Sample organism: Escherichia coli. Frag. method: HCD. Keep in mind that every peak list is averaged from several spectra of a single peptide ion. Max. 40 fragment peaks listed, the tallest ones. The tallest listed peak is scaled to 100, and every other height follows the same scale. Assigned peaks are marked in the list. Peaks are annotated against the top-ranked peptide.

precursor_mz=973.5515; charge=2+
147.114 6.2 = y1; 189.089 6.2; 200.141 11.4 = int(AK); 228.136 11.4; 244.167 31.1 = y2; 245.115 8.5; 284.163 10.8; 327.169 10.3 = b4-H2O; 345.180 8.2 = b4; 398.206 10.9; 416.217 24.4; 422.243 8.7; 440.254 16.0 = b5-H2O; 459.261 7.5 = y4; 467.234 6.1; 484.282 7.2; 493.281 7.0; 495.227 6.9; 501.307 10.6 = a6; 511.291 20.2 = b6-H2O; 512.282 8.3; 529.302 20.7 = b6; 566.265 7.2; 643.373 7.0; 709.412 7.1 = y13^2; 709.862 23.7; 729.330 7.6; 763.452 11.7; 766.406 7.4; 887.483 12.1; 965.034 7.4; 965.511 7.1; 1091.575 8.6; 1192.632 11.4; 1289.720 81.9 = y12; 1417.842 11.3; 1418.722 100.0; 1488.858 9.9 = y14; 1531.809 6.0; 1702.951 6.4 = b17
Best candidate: SIGSLAKPATYLTALSQPK
ID confidence: 99%
Modifications: none
Share of listed intensity explained: 42%
Bond coverage: 7 of 18
Species: Escherichia coli